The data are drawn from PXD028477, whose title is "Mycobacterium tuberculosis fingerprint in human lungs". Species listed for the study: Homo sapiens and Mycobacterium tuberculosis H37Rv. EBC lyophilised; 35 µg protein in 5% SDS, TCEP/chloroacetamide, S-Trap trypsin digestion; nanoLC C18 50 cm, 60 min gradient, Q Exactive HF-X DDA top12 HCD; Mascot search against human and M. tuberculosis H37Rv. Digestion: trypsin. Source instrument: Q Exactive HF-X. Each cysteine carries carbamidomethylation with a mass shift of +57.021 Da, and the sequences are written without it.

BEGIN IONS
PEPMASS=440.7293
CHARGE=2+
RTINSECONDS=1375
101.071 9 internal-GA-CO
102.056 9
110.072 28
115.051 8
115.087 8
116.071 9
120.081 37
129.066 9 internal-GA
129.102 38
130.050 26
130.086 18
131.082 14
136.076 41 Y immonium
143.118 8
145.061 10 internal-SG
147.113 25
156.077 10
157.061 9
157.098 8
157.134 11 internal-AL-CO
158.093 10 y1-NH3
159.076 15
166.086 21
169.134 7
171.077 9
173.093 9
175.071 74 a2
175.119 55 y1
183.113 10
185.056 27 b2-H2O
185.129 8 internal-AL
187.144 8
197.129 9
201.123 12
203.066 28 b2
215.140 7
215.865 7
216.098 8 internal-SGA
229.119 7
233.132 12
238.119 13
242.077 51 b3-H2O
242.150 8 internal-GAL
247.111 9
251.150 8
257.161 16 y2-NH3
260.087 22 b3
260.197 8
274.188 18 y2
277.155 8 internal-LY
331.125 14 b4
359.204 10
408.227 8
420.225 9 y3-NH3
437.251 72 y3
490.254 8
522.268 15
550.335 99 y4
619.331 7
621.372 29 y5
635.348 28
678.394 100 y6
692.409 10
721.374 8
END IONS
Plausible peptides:
1. DSGALYVR: secure
Monoisotopic mass: 879.4450 Da
Precursor error: -1.1 ppm
Matched intensity: 59%
Cleavages seen: 6 of 7
From protein: ESX-5 secretion system ATPase EccB5 (eccB5, P9WNQ9)
Location: 92-99
Protein's organism: Mycobacterium tuberculosis
Observed mass: 879.444 Da